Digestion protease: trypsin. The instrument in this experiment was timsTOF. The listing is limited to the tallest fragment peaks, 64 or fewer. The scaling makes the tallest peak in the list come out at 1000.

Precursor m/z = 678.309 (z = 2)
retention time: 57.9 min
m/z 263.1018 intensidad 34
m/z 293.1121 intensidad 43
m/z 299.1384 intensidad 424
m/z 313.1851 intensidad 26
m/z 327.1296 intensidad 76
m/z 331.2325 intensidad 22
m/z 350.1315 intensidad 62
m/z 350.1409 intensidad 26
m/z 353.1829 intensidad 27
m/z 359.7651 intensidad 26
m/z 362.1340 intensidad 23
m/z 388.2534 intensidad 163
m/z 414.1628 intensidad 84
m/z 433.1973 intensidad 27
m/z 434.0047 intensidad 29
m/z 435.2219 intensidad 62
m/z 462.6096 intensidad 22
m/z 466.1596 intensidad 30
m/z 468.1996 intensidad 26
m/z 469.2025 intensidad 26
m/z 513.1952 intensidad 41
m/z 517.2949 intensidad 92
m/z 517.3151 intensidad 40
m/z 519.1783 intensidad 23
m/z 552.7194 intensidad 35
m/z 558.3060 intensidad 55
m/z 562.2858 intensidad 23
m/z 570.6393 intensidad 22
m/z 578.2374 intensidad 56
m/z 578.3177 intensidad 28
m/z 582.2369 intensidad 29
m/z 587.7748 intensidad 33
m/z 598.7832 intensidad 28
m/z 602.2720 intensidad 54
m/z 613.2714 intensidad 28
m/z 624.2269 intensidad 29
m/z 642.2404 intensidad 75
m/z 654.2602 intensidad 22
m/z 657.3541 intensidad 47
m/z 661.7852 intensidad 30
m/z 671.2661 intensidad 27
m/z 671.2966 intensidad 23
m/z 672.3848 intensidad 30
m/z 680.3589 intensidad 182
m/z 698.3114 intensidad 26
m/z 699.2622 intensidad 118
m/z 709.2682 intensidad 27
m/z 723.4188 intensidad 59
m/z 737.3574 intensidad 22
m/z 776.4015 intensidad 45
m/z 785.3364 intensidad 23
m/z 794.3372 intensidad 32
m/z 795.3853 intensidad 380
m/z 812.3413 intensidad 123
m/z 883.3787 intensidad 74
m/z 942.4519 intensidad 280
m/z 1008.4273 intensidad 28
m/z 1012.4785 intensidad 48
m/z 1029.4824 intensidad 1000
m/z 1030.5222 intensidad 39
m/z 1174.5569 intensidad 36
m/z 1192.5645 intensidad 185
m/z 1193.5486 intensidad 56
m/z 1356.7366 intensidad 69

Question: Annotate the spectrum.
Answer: internal FD at 263.1018 | internal YE at 293.1121 | a2 at 299.1384 | b2 at 327.1296 | y3 at 331.2325 | internal SFD at 350.1315 | y4 at 388.2534 | b3 at 414.1628 | internal YSFD at 513.1952 | y5 at 517.2949 | y10-H2O 2+ at 587.7748 | y6 at 680.3589 | y7 at 795.3853 | y8 at 942.4519 | y9 at 1029.4824

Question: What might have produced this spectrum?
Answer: YYSFDYEGIAK 99%

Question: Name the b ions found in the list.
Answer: b2 and b3.

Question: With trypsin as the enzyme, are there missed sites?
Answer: Zero missed sites.

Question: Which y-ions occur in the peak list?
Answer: y3, y4, y5, y6, y7, y8 and y9.